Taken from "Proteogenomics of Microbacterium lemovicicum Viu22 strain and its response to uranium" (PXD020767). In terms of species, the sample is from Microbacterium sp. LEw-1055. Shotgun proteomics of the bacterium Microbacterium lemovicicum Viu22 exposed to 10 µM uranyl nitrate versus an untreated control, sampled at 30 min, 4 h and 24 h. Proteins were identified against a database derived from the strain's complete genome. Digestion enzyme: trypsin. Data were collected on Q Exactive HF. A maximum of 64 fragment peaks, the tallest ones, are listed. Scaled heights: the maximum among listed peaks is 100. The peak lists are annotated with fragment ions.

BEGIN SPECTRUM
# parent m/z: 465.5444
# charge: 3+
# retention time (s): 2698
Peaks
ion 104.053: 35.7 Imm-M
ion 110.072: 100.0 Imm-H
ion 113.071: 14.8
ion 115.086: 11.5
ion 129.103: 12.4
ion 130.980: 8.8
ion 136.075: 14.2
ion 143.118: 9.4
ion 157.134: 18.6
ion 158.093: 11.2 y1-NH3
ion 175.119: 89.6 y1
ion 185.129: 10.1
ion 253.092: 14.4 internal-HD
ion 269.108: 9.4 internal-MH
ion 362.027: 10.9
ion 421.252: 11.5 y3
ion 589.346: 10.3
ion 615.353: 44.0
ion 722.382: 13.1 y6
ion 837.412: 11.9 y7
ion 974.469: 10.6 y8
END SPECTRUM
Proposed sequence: TGMMHDTAEFVR
Certainty: probable, 90%
Next best: none in contention
Mods: none | Molecular formula: C58H91N17O19S2 | Explained intensity: 65% | Bond coverage: 5 of 11 | Neutral mass: 1393.611 Da | Order taken from the database: T1-M4, T7-E9, F10-V11